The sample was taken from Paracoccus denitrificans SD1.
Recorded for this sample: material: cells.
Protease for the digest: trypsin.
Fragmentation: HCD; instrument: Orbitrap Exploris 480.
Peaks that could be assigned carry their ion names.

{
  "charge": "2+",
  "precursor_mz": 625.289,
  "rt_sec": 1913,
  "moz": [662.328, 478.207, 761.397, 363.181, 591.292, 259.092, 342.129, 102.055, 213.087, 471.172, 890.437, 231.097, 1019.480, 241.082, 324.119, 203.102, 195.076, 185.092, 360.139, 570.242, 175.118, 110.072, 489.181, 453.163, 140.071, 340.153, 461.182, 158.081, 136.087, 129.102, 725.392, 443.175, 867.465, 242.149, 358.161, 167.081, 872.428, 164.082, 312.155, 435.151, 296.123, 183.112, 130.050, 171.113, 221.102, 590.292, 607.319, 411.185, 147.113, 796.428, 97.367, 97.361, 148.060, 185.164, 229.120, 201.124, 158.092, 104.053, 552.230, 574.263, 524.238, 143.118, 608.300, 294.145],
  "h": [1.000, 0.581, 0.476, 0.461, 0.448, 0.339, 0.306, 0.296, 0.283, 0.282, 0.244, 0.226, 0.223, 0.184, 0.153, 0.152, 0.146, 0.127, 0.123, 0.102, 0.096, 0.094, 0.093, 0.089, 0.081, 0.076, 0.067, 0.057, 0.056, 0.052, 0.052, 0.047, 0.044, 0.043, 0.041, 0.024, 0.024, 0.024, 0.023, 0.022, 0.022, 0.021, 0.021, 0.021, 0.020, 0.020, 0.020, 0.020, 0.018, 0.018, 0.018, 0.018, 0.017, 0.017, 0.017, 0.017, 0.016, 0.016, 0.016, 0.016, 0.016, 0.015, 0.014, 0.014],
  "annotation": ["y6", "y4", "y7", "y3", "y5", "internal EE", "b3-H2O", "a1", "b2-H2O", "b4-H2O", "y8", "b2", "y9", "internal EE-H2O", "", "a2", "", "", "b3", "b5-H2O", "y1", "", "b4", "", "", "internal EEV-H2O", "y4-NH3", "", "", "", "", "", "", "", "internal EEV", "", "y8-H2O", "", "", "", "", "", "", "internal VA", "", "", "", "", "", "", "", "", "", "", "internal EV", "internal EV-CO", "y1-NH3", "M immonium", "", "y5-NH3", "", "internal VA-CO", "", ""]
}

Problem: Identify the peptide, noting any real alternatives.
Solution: ETEEVALDGMR
Reliability: 99%
Competing matches: none

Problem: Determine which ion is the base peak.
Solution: At m/z 662.328 the ion is y6, which denotes the last 6 residues (ALDGMR), charge 1+.

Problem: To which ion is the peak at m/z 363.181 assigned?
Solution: m/z 363.181: y3, the last 3 residues (GMR), charge 1+.

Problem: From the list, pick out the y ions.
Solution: y1, y3, y4, y5, y6, y7, y8 and y9.